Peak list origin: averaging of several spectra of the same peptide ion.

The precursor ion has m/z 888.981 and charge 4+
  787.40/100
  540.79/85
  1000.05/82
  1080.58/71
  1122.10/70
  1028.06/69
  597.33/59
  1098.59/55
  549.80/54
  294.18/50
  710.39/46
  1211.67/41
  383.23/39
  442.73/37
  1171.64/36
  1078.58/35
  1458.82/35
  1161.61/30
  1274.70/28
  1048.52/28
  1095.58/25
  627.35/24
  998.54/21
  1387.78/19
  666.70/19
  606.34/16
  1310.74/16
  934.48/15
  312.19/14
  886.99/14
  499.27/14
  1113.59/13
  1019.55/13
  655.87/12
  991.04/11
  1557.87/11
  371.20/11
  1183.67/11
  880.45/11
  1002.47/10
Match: TLRESAEPITIVSTGPQTNVALLLNSHPELHSK - 99%
Mods: none
Formula: C155H258N44O51
Explained intensity: 83%
Bond coverage: 19 of 32
Explained peaks: int(PIT-H2O) 294.18, int(PIT) 312.19, y3 371.20, b8++ 442.73, b9++ 499.27, b10-H2O++ 540.79, b10++ 549.80, b11-H2O++ 597.33, b11++ 606.34, b12++ 655.87, y18+++ 666.70, y6 710.39, b7 787.40, y16++ 886.99, y8 934.48, y18-NH3++ 991.04, y19-NH3++ 1019.55, y19++ 1028.06, y9 1048.52, y20++ 1078.58, b10-H2O 1080.58, b10 1098.59, y21++ 1122.10, y10 1161.61, y22++ 1171.64, a11 1183.67, b11 1211.67, y11 1274.70, b12 1310.74, y12 1387.78, y13 1458.82, y14 1557.87

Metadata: Taxonomy: Escherichia coli. Dissociation method: HCD.